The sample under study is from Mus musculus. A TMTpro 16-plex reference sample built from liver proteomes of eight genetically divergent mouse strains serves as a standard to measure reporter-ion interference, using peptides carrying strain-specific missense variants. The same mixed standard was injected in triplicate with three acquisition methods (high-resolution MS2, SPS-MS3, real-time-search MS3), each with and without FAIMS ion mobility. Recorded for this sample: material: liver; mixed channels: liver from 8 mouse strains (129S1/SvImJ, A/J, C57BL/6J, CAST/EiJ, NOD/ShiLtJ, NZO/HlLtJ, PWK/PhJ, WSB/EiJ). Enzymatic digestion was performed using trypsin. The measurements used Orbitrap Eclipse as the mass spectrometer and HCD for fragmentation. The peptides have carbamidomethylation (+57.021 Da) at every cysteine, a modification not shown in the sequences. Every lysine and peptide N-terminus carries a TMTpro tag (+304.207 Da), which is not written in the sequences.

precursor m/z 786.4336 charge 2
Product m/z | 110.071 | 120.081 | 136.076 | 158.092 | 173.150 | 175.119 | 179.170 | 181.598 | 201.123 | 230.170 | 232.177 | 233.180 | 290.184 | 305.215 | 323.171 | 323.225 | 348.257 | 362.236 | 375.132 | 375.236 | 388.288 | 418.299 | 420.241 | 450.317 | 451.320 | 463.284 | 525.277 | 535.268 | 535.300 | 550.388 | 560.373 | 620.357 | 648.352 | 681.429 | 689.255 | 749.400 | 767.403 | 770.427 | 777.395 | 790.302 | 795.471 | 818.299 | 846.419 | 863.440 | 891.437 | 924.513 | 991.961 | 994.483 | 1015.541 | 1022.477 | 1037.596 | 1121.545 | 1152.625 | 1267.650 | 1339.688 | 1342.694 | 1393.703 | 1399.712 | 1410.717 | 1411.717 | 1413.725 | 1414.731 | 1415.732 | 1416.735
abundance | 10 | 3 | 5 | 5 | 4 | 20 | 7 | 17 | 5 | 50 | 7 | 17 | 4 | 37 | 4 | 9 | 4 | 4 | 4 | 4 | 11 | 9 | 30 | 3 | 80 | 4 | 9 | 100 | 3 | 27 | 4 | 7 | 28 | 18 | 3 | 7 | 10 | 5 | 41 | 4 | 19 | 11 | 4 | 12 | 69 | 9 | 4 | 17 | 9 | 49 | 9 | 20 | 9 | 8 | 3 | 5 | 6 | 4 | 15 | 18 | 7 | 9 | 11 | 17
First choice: DDIENMVK - 99%
PTMs: only the fixed ones
Formula: C55[13C]14H116N12[15N]4O22S
Mass error: +0.3 ppm
Backbone bonds with an ion: 7 of 7
Species: Mus musculus
Neutral mass: 1570.853 Da
Peak identities: 305.215 cleaved tag, 375.132 int ENM, 420.241 b1, 451.320 y1, 535.268 b2, 550.388 y2, 620.357 a3, 648.352 b3, 681.429 y3, 749.400 a4, 777.395 b4, 795.471 y4, 863.440 a5, 891.437 b5, 924.513 y5, 994.483 a6, 1022.477 b6, 1037.596 y6, 1121.545 b7, 1152.625 y7